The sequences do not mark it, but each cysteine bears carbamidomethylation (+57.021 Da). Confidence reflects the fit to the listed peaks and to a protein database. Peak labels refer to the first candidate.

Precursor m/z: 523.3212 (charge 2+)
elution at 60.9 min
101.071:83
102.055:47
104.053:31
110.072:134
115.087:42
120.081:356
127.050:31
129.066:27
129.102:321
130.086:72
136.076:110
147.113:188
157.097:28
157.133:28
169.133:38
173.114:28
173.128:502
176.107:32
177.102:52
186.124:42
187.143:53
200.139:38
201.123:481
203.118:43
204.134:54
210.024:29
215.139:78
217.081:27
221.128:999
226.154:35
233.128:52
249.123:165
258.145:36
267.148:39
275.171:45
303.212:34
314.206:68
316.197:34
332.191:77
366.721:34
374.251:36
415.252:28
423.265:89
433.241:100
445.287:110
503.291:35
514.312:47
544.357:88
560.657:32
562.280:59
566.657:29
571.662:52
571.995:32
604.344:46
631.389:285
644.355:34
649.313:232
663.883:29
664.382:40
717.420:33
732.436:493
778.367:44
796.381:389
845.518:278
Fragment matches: 147.113 y1 | 303.212 y2 | 374.251 y3 | 445.287 y4 | 544.357 y5 | 631.389 y6 | 316.197 y6^2+ | 732.436 y7 | 366.721 y7^2+ | 845.518 y8 | 423.265 y8^2+ | 201.123 b2 | 314.206 b3 | 415.252 b4 | 129.102 y1-18 | 130.086 y1-17 | 173.128 a2 | 514.312 precursor-18^2+ | 258.145 internal SVA
Ranked matches:
1. SLLTSVAARK - 0.99
PTMs: none; Precursor error: -1.2 ppm; Intensity explained: 44%; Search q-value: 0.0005; Organism: Homo sapiens

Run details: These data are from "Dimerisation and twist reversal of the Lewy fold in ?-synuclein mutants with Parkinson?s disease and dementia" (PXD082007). The sample originates from Homo sapiens. The sample: material: brain; extract: sarkosyl-insoluble fraction; clinical group: Parkinson's disease; method: label-free LC-MS/MS, Q Exactive Plus. Protease for the digest: trypsin. Fragmented by HCD.